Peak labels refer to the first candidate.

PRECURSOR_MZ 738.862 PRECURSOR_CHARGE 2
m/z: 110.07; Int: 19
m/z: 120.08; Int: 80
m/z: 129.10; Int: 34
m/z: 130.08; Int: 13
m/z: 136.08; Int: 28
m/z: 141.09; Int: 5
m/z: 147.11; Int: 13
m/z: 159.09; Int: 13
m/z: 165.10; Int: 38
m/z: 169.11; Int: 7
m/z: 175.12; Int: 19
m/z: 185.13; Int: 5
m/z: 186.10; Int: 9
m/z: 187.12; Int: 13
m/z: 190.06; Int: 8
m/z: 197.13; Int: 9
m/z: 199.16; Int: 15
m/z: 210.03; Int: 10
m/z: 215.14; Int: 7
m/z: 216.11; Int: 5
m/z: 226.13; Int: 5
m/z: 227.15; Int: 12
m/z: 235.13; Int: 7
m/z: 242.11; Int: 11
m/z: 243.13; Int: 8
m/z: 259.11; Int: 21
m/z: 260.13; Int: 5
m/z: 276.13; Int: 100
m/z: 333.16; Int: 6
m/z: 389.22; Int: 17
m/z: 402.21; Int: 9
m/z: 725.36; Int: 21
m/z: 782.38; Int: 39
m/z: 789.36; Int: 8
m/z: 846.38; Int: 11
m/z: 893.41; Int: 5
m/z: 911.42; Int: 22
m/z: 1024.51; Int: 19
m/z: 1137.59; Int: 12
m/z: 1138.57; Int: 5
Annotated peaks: 120.08 Imm-F; 175.12 y1; 259.11 b2-NH3; 276.13 b2; 389.22 b3; 402.21 y4-CH4SO; 725.36 y7-CH4SO; 782.38 y8-CH4SO; 789.36 y7; 846.38 y8; 911.42 y9-CH4SO; 1024.51 y10-CH4SO; 1137.59 y11-CH4SO
Rank 1: FQILEGPPESM[Oxidation]GR (fairly high)
Modified residues: oxidation on M11
Formula: C64H101N17O21S
Calculated monoisotopic mass: 1475.7079 Da
Share of listed intensity explained: 54%
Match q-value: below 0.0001
From protein: Rab GDP dissociation inhibitor alpha (Gdi1, P50396)
Position in protein: 56-68
Observed mass: 1475.709 Da
Residues the ladder does not order: F1-Q2, L4-E5, P7-G12

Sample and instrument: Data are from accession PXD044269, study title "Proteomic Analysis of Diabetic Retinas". Taxon: Mus musculus. Recorded for this sample: strain: C57BL/6J; material: retina; extract: global proteome (no glycan enrichment). The protease here was trypsin. Analysis was carried out on LTQ Orbitrap Velos.